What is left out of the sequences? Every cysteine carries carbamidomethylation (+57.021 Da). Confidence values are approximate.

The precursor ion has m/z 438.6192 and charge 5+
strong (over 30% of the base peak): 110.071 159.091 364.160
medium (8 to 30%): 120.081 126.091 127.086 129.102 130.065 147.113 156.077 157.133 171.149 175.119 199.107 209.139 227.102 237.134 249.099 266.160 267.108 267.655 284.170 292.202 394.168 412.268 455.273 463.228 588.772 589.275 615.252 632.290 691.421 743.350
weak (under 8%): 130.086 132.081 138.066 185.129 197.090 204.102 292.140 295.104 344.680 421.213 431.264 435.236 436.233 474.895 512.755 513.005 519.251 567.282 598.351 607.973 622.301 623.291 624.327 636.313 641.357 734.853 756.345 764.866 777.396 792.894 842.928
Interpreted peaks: none
Interpretation: no peptide assigned

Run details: Taxonomy: Streptomyces coelicolor. Experimental condition: strain: M145; material: mycelium cells; medium: TSB with 50 mM glucose; time: log phase, 2 days. The peptides result from digestion with trypsin. Peptides were fragmented with HCD and the spectra were recorded on Q Exactive HF-X.